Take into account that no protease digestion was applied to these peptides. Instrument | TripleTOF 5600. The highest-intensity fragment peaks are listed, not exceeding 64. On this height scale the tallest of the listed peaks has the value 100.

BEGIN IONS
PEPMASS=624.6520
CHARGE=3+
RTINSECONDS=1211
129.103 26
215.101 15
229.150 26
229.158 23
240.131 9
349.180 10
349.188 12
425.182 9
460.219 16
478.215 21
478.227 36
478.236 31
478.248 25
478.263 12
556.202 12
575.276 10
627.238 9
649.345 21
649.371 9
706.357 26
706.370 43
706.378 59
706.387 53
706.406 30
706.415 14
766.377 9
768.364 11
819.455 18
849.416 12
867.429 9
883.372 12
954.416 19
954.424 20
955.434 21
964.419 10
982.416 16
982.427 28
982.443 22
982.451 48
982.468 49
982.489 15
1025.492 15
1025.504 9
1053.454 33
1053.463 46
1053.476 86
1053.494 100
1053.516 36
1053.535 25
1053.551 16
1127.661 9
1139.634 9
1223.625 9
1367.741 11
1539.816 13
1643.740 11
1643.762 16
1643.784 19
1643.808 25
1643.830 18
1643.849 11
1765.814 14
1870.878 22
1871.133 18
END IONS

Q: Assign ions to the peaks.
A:
229.16: y2 +PL
649.35: y5 +YKE
706.38: y6 +G
819.46: y7 +L
215.10: b2 +VD
766.38: b7
867.43: b8 +T
982.45: b9 +D
1053.48: b10 +A
1643.78: b15
849.42: b8-H2O
964.42: b9-H2O
1025.49: a10
349.19: internal-GYK
478.23: internal-GYKE

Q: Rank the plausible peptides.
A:
1) VDVIHSDTDALGYKEPL (99%)